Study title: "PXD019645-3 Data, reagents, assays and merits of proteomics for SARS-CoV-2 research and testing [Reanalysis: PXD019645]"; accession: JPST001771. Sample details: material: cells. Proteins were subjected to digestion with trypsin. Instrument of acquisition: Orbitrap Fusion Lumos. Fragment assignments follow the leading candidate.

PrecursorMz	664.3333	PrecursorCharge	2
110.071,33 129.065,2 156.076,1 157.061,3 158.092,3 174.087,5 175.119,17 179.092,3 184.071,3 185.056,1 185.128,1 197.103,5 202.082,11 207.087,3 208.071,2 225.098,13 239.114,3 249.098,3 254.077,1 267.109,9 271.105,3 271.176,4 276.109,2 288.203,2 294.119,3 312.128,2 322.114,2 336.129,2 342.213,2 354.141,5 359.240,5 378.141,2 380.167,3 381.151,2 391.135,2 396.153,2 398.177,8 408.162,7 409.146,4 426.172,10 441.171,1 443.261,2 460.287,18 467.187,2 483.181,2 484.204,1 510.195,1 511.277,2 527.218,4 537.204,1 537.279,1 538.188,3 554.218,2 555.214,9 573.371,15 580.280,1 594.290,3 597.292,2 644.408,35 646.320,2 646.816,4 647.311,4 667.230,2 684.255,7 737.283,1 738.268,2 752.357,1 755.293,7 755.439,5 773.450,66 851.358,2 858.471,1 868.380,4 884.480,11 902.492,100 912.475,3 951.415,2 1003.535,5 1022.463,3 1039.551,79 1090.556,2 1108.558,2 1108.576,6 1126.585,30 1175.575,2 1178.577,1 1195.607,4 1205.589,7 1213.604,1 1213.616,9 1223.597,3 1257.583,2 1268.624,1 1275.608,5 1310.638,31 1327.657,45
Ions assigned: 902.492 -> y(8), 1039.551 -> y(9), 773.450 -> y(7), 1327.657 -> p, 644.408 -> y(6), 110.071 -> imm H, 1126.585 -> y(10), 460.287 -> y(4), 175.119 -> y(1), 573.371 -> y(5), 225.098 -> int(SH), 202.082 -> b(2), 884.480 -> y(8)-H2O, 426.172 -> b(4), 267.109 -> int(HE), 555.214 -> b(5), 1213.616 -> y(11), 398.177 -> a(4), 755.293 -> b(7), 684.255 -> b(6), 408.162 -> b(4)-H2O, 1108.576 -> y(10)-H2O, 174.087 -> a(2), 359.240 -> y(3), 197.103 -> int(SH-CO), 755.439 -> y(7)-H2O, 354.141 -> int(SHE), 271.176 -> y(2)-NH3, 409.146 -> b(4)-NH3, 527.218 -> a(5), 868.380 -> b(8), 1195.607 -> y(11)-H2O, 538.188 -> b(5)-NH3, 207.087 -> int(SH-H2O), 271.105 -> b(3)-H2O, 249.098 -> int(HE-H2O), 294.119 -> int(SSH-H2O), 239.114 -> int(HE-CO), 158.092 -> y(1)-NH3, 184.071 -> b(2)-H2O, 288.203 -> y(2), 951.415 -> b(9)-H2O, 378.141 -> int(HEE-H2O), 443.261 -> y(4)-NH3, 342.213 -> y(3)-NH3, 511.277 -> y(9)-H2O++, 312.128 -> int(SSH), 396.153 -> int(HEE), 467.187 -> int(HEEA), 738.268 -> b(7)-NH3, 483.181 -> int(SHEE), 667.230 -> b(6)-NH3, 851.358 -> b(8)-NH3, 336.129 -> int(SHE-H2O), 185.056 -> b(2)-NH3, 441.171 -> int(SSHE), 537.204 -> b(5)-H2O, 737.283 -> b(7)-H2O, 185.128 -> int(AI)
Top hit: NSSHEEAITALR (99%)
Modifications: none
Formula: C54H90N18O21
Intensity explained: 85%
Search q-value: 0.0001
Neutral mass: 1326.652 Da